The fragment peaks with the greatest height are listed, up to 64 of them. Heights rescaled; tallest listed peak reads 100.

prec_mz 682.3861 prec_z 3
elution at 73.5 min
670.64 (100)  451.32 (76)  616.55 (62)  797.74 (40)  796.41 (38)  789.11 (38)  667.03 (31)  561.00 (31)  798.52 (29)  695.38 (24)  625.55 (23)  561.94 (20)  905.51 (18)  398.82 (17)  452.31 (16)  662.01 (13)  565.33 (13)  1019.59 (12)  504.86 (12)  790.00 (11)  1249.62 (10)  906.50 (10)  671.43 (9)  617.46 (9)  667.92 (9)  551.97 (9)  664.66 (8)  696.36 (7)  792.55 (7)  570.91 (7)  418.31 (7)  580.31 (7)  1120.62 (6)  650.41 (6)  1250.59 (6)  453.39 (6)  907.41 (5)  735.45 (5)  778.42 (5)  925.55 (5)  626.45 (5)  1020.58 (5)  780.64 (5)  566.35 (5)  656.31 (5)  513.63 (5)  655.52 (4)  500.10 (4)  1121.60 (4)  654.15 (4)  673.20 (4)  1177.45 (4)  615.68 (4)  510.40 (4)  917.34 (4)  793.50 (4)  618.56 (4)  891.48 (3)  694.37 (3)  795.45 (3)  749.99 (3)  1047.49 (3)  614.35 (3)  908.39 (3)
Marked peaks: y1 +K(+304.21) (451.32), y2 +E (580.31), y3 +N(+0.98) (695.38), y4 +T (796.41), y4²⁺ (398.82), y5 +E (925.55), y7²⁺ +NT (570.91), b1 +(+304.21)-L (418.31), b2 +F (565.33), b4 +IG (735.45), b5 +G (792.55), b6 +L (905.51), b7 +N (1019.59), b7²⁺ (510.40), b8 +T (1120.62), b8²⁺ (561.00), b9 +E (1249.62), b9²⁺ (625.55), b12²⁺ +TN(+0.98)E (797.74), y4-H2O (778.42), y6-H2O²⁺ (504.86), b8-H2O²⁺ (551.97), b9-H2O²⁺ (616.55), b10-H2O²⁺ (667.03), b12-H2O²⁺ (789.11), a3 (650.41), y1 M+1 (452.31), b2 M+1 (566.35), y3 M+1 (696.36), b5 M+1 (793.50), b6 M+1 (906.50), b7 M+1 (1020.58), b8 M+1 (1121.60), b9 M+1 (1250.59)
Rank 1: (+304.21)-LFIGGLNTETN(+0.98)EK(+304.21) (0.98)
Mods: a TMTpro tag on the N-terminus, deamidation on N11 and a TMTpro tag on K13; Formula: C79[13C]14H151N17[15N]4O29; Monoisotopic mass: 2044.1338 Da; Intensity explained: 66%

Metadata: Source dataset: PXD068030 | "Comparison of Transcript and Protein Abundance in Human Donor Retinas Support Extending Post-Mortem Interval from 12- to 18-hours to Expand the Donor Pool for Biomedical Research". Derived from Homo sapiens. The sample: material: retina (macular punch inferior to fovea); mixed in multiplex: post-mortem interval 12 h and 18 h, 7 donors; fraction: high pH fraction 31% acetonitrile. Protein digestion was performed with trypsin. Spectra were acquired by CID fragmentation; the instrument was Orbitrap Eclipse. Low-resolution MS/MS; allow 0.5 m/z on fragment masses.